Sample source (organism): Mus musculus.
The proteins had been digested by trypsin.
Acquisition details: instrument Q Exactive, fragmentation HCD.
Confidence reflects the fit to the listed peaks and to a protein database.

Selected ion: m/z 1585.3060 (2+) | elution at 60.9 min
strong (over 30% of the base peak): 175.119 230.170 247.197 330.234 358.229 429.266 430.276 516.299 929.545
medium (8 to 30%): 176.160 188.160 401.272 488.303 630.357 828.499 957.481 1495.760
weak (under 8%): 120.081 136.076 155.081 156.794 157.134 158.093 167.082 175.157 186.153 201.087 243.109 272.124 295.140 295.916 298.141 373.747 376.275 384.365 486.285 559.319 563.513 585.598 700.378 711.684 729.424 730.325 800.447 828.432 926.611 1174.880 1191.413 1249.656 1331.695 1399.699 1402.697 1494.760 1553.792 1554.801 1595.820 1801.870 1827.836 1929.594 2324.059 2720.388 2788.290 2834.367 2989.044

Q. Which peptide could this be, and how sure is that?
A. (tmt)-QASPSQESINQLVYM(ox)GFDTVVAEAALR, probability 0.99

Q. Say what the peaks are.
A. 120.081 = imm. F, 136.076 = imm. Y, 158.093 = y1-17, 175.119 = y1, 201.087 = internal-AE, 230.170 = whole tag, 243.109 = internal-NQ, 272.124 = internal-SPS, 330.234 = a1, 358.229 = b1, 401.272 = a2, 429.266 = b2, 430.276 = y4, 488.303 = a3, 516.299 = b3, 559.319 = y5, 630.357 = y6, 700.378 = b5, 729.424 = y7, 800.447 = a6, 828.432 = b6, 828.499 = y8, 929.545 = y9, 957.481 = b7, 1331.695 = y13-64, 1399.699 = b11, 1494.760 = b12-18, 1495.760 = b12-17

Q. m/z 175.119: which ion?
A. That's y1 at m/z 175.119, in other words the last residue (R), charge 1+.